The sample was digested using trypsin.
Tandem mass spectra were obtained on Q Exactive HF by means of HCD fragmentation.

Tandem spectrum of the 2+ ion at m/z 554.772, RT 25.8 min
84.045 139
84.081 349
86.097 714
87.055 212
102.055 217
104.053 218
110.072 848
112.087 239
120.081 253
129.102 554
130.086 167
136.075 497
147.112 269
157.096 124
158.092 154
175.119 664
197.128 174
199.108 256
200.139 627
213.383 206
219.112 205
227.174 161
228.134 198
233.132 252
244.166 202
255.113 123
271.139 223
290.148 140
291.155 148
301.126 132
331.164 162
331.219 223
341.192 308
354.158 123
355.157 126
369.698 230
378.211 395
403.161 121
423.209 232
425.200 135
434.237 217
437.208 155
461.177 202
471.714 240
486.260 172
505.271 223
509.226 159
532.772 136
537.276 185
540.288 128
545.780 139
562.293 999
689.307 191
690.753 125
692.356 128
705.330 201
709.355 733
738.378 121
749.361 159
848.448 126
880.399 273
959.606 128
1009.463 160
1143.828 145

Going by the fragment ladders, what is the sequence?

A precursor at m/z 554.772 with charge 2+ means a neutral mass of 1107.529 Da.

y series, read from the C-terminus, starting from water plus a proton (19.018):
y1 175.119: +156.101 = R
y ion 434.237: +259.118 = a mass that would fit C + R, or K + M, or M + Q
y ion 505.271: +71.034 = A
y ion 562.293: +57.022 = G
y ion 709.355: +147.062 = F
y ion 1009.463: +300.108 = a mass that would fit H + Y, or N + W
Subtract the last y ion from the whole peptide (MH+): 99.07 = V

b ladder, starting at 1.007 for a proton, read from the N-terminus:
b ion 157.096: +156.089 = a mass that would fit R, or G + V
b ion 271.139: +114.043 = N

Between the cleavages of b 157.096 and y 1009.463, by the precursor mass: 57.01 = G
Between the cleavages of b 271.139 and y 709.355, by the precursor mass: 129.05 = E

The steps fix VGNEFGA[gap 259.118]R, where a mass stands for residues that they leave open.

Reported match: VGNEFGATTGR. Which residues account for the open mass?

259.118: TTG, 259.117 by calculation
Its calculated mass is 1107.531 Da, and the precursor gives 1107.529.

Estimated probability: 99%
Peak labels:
mz,ion
84.045,imm E-H2O
87.055,imm N
102.055,imm E
112.087,imm R-NH3
120.081,imm F
129.102,a2
157.096,b2
158.092,y1-NH3
175.119,y1
271.139,b3
434.237,y4
505.271,y5
562.293,y6
709.355,y7
1009.463,y10